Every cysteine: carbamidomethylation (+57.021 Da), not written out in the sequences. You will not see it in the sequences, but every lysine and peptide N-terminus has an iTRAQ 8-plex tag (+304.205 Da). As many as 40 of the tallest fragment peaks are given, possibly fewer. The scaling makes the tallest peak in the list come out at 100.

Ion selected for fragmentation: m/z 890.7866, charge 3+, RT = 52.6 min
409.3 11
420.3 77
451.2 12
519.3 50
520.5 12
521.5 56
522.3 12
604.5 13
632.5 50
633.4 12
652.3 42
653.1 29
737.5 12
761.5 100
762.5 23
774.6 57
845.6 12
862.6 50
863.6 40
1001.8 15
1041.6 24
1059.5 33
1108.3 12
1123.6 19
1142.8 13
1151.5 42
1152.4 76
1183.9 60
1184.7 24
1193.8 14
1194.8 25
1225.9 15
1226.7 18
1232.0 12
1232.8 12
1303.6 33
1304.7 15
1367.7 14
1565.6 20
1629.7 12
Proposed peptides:
  SM(ox)IQEVDEDFDSKLSFR (prob. 0.90)
Mods: oxidation on M2 | Molecular formula: C102[13C]14H184N28[15N]2O39S | Calculated mass: 2669.3468 Da | Share of listed intensity explained: 24% | Backbone bonds with an ion: 4 of 16 | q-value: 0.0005 | From protein: EF-hand domain-containing protein D2 (Efhd2, Q4FZY0) | Stretches of unproven order: S1-D7, E8-D9, F10-D11, S12-L14, S15-R17
Identified fragments:
* 409.3 = y(3)
* 1041.6 = y(6)
* 521.5 = y(6)++
* 1303.6 = y(8)
* 774.6 = y(10)++
* 1123.6 = b(7)
* 1367.7 = b(9)
* 1629.7 = b(11)
* 652.3 = b(3) or y(8)++
* 1304.7 = y(8) M+1

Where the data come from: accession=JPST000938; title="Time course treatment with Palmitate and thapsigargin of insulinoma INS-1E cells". The analysed material came from Rattus rattus. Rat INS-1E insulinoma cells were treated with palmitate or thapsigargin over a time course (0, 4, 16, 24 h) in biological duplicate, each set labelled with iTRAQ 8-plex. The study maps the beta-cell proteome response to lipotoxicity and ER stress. Experimental condition: material: INS-1E insulinoma cells; strain: INS-1E. Digestion enzyme: trypsin. Data were collected with CID fragmentation on LTQ Orbitrap Velos. Fragment m/z values are accurate only to about 0.5.